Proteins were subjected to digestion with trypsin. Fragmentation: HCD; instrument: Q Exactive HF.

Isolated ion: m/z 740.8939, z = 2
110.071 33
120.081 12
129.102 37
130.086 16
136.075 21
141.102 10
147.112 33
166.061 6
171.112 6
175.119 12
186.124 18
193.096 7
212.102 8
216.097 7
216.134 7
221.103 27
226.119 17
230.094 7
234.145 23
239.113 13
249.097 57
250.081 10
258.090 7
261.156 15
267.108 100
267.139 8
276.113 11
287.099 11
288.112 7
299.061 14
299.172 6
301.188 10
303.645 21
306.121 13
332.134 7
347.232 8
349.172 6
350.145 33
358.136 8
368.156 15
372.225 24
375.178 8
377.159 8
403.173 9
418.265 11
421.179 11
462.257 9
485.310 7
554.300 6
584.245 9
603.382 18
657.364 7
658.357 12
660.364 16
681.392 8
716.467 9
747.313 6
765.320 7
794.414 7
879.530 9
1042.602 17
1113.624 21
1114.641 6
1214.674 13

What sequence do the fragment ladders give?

For the precursor at m/z 740.8939 in charge state 2+, the neutral mass is 1479.773 Da.

The y series is read from the C-terminus and starts from water plus a proton (19.018):
y1 147.112: +128.094 = K
y2 234.145: +87.033 = S
y3 347.232: +113.087 = L/I
y4 418.265: +71.033 = A
y5 603.382: +185.117 = K(+57.02)
y6 716.467: +113.085 = L/I
y7 879.530: +163.063 = Y
y8 1042.602: +163.072 = Y
y9 1113.624: +71.022 = A
y10 1214.674: +101.050 = T
What is left from the last y ion to MH+: 266.11 = perhaps E + H (order unknown)

b ladder as read from the N-terminus, with a proton (1.007) as the base:
b2 267.108: +266.101 = perhaps E + H (order unknown)
b3 368.156: +101.048 = T
b? 765.320: +397.164 = a gap, not read here

That gives <266.101>TAYYLK[Carbamidomethyl]ALSK; these steps do not settle the rest. I and L are not distinguished.

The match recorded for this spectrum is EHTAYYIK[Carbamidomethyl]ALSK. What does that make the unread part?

The gap of 266.101 is EH, calculated 266.102.
Total: 1479.772 Da calculated, 1479.773 Da from the precursor.

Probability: 90%
Peak assignments:
110.07	H immonium
129.10	y1-H2O
130.09	y1-NH3
136.08	Y immonium
147.11	y1
216.13	y2-H2O
234.15	y2
239.11	a2
249.10	b2-H2O
267.11	b2
347.23	y3
350.15	b3-H2O
368.16	b3
418.27	y4
421.18	b4-H2O
584.25	b5-H2O
603.38	y5
716.47	y6
747.31	b6-H2O
765.32	b6
879.53	y7
1042.60	y8
1113.62	y9
1214.67	y10